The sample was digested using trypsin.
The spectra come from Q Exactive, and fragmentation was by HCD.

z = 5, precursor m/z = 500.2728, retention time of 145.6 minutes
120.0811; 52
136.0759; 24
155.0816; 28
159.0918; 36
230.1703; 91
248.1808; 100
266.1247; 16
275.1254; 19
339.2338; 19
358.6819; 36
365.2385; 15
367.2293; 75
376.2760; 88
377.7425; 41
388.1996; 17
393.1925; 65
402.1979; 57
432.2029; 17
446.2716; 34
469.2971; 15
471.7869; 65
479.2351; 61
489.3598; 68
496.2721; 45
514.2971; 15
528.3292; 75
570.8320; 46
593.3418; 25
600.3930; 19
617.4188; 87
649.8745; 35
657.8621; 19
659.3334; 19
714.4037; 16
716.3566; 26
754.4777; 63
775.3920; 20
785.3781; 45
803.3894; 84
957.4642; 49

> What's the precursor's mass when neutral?
Evaluating 5 × (m/z − 1.00728) gives 2496.328 Da.

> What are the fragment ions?
* 376.2760 = y1 +K(+229.16)
* 489.3598 = y2 +L
* 617.4188 = y3 +Q
* 754.4777 = y4 +H
* 377.7425 = y4^2
* 446.2716 = y5^2 +H
* 593.3418 = y7^2 +FF
* 657.8621 = y8^2 +E
* 714.4037 = y9^2 +L
* 514.2971 = y10^3 +I
* 367.2293 = b1 +(+229.16)-H
* 496.2721 = b2 +E
* 659.3334 = b3 +Y
* 716.3566 = b4 +G
* 358.6819 = b4^2
* 803.3894 = b5 +S
* 402.1979 = b5^2
* 957.4642 = b7 +PG
* 479.2351 = b7^2
* 600.3930 = y3-NH3
* 785.3781 = b5-H2O
* 393.1925 = b5-H2O^2
* 339.2338 = a1
* 775.3920 = a5
* 155.0816 = internal-PG
* 266.1247 = internal-HQ
* 275.1254 = internal-HH
* 432.2029 = internal-FFH
* 120.0811 = imm(F)
* 136.0759 = imm(Y)
* 230.1703 = intact tag

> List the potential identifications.
(+229.16)-HEYGSPGILEFFHHQLK(+229.16) (99%)

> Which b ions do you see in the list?
b1, b2, b3, b4, b5 and b7.

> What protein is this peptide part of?
Cytoplasmic FMR1-interacting protein 1 (CYFIP1, Q7L576), residues 965 to 981 (shared; other genes: 1).

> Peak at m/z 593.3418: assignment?
m/z 593.3418 corresponds to y7^2, i.e. the last 7 residues (FFHHQLK), charge 2+.

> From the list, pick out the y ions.
y1, y2, y3, y4, y5, y7, y8, y9 and y10.